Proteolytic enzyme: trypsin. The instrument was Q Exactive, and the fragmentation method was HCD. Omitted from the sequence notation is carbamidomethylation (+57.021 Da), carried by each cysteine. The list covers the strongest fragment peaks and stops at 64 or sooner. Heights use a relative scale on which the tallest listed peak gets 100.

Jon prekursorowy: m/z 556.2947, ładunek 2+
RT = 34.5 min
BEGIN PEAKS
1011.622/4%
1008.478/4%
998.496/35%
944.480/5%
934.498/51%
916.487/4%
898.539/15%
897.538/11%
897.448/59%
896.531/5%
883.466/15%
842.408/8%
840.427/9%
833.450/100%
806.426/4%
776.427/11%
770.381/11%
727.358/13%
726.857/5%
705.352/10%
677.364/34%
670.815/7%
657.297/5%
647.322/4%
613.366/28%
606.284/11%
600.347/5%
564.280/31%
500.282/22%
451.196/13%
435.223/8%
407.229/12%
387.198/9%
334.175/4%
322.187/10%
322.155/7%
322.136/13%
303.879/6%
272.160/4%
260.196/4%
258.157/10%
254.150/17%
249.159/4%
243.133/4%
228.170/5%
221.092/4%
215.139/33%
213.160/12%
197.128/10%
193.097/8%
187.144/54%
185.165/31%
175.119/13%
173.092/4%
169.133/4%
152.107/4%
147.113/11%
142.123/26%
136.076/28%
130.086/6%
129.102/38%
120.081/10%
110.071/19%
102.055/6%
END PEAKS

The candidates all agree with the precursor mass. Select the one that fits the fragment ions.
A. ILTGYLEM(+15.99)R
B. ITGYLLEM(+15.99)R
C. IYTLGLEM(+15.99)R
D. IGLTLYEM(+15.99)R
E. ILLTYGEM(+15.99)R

Answer B: ITGYLLEM(+15.99)R. b and y ions matched: 6 for A, 11 for B, 5 for C, 5 for D and 4 for E.

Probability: 99%
Annotated peaks:
833.450 → y_7-CH4SO
897.448 → y_7
187.144 → a_2
934.498 → y_8-CH4SO
998.496 → y_8
677.364 → y_5
215.139 → b_2
564.280 → y_4
613.366 → y_5-CH4SO
136.076 → immonium Y
500.282 → y_4-CH4SO
254.150 → b_3-H2O
451.196 → y_3
322.136 → int(TGY)
175.119 → y_1
407.229 → a_4
776.427 → y_6-CH4SO
258.157 → y_2-CH4SO
197.128 → b_2-H2O
840.427 → y_6
387.198 → y_3-CH4SO
435.223 → b_4
322.155 → y_2
102.055 → immonium E
334.175 → int(GYL)
272.160 → b_3